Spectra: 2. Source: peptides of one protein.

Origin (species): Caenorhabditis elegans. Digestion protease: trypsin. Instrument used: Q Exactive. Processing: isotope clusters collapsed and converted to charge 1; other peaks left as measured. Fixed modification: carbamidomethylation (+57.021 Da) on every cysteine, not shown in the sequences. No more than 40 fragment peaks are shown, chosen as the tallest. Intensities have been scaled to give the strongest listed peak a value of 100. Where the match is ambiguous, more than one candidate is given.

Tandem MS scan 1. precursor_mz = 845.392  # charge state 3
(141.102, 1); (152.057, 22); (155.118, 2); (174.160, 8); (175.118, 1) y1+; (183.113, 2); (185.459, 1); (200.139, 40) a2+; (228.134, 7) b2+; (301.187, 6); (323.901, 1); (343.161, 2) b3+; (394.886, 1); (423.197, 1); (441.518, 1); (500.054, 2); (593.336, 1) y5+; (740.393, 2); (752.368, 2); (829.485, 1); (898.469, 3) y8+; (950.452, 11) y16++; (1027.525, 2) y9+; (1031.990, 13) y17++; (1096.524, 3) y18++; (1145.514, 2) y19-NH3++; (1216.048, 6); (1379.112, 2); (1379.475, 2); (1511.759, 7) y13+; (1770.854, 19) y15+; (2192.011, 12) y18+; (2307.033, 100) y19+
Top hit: NIDEYECVNRVDEGTFGVVYR
Assignment confidence: 0.99
Other candidates: none in contention

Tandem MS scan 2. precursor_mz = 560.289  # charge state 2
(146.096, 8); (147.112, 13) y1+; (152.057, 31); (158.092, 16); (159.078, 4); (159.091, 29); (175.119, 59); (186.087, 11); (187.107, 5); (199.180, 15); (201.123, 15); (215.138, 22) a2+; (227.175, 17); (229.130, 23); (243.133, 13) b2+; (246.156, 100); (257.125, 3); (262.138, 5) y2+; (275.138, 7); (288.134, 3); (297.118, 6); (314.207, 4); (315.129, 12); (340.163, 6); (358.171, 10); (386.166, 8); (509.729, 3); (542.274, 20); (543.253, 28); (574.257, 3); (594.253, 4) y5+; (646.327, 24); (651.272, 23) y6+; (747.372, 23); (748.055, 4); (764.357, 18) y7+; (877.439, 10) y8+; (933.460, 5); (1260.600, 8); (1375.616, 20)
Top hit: EILLGSNMDK
Assignment confidence: 0.99
Other candidates: none in contention

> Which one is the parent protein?
Cyclin-dependent kinase 11.1 (cdk-11.1, Q09437).

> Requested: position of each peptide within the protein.
NIDEYECVNRVDEGTFGVVYR (352-372), EILLGSNMDK (421-430).

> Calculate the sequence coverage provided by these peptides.
Coverage = 31/719 residues = 4%.